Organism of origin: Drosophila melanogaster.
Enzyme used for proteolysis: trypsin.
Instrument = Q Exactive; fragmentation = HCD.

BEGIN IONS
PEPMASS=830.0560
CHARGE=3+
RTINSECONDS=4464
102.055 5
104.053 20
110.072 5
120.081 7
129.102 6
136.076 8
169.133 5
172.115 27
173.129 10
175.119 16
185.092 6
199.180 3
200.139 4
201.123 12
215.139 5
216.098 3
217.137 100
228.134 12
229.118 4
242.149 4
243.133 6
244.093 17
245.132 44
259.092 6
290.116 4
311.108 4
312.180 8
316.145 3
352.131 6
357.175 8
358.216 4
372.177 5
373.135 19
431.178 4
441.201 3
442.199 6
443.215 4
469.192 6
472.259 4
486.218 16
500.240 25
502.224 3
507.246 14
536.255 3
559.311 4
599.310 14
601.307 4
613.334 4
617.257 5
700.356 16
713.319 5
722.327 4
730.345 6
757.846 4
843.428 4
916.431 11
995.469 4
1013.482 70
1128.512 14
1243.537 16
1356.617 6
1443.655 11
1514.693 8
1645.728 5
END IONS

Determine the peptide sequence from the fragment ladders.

The neutral mass calculated from the precursor m/z 830.0560 and charge 3+ is 2487.146 Da.

We read the y series from the C-terminus, starting from water plus a proton (19.018):
y1 175.119: +156.101 = R
y2 312.180: +137.061 = H
y3 443.215: +131.035 = M
y4 500.240: +57.025 = G
y5 599.310: +99.070 = V
y6 700.356: +101.046 = T
y8 916.431: +216.075 = perhaps C + L/I, or D + T, or E + S (order unknown)
y9 1013.482: +97.051 = P
y10 1128.512: +115.030 = D
y11 1243.537: +115.025 = D
y12 1356.617: +113.080 = L/I
y13 1443.655: +87.038 = S
y14 1514.693: +71.038 = A
y15 1645.728: +131.035 = M
From the final y ion to the full peptide (MH+): 842.43 = an open gap

b ladder, starting at 1.007 for a proton, read from the N-terminus:
b2 245.132: +244.125 = perhaps F + P, or L/I + M (order unknown)
b3 358.216: +113.084 = L/I
b4 472.259: +114.043 = N
b5 601.307: +129.048 = E
b6 730.345: +129.038 = E
b7 843.428: +113.083 = L/I

That gives [244.125]LNEELMASLDDP[216.075]TVGMHR; these steps do not settle the rest. Leu and Ile weigh the same, so both are written L.

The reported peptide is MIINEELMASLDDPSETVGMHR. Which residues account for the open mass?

The gap of 244.125 is MI, calculated 244.125.
The gap of 216.075 is SE, calculated 216.075.
The peptide's calculated mass is 2487.144 Da.

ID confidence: 0.99
Fragment annotation: immonium E = 102.055, immonium M = 104.053, immonium H = 110.072, internal SL-CO = 173.129, y1 = 175.119, internal PS = 185.092, internal IN-CO = 200.139, internal SL = 201.123, internal EL-CO = 215.139, internal NE-CO = 216.098, a2 = 217.137, internal IN = 228.134, internal LD = 229.118, internal EL = 243.133, internal NE = 244.093, b2 = 245.132, internal EE = 259.092, internal MAS = 290.116, y2 = 312.180, internal INE = 357.175, b3 = 358.216, internal EEL = 372.177, internal NEE = 373.135, internal SLDD = 431.178, internal LDDP = 441.201, y3 = 443.215, b4 = 472.259, internal INEE = 486.218, y4 = 500.240, y9++ = 507.246, y5 = 599.310, b5 = 601.307, y6 = 700.356, b6-NH3 = 713.319, y13++ = 722.327, b6 = 730.345, y14++ = 757.846, b7 = 843.428, y8 = 916.431, y9-H2O = 995.469, y9 = 1013.482, y10 = 1128.512, y11 = 1243.537, y12 = 1356.617, y13 = 1443.655, y14 = 1514.693, y15 = 1645.728